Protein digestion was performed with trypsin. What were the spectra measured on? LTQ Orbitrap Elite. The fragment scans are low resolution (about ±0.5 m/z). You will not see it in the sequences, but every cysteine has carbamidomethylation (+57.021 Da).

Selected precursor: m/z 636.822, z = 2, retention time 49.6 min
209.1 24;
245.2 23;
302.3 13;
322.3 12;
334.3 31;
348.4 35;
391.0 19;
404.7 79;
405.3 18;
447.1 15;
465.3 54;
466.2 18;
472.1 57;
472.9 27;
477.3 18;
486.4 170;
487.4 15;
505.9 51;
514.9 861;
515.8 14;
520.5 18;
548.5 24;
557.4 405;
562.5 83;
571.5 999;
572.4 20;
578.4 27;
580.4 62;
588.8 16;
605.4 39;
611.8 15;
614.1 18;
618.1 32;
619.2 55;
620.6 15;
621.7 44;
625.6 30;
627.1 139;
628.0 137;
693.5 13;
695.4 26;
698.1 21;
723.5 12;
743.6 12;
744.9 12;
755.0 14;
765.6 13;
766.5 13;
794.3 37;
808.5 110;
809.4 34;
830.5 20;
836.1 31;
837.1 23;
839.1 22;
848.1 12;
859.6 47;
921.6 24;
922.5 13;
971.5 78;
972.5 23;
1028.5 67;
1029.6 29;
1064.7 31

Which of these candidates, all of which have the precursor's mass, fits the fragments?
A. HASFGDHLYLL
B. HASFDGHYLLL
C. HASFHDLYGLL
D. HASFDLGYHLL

It's C: HASFHDLYGLL.

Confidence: 99%
Explained peaks:
  245.2 y2
  302.3 y3
  465.3 y4
  578.4 y5
  830.5 y7
  1064.7 y9
  209.1 b2
  580.4 b5
  695.4 b6
  808.5 b7
  971.5 b8
  486.4 b8++
  1028.5 b9
  514.9 b9++
  571.5 b10++
  562.5 b10-H2O++ or b5-H2O
  466.2 y4 iso1
  809.4 b7 iso1
  972.5 b8 iso1
  1029.6 b9 iso1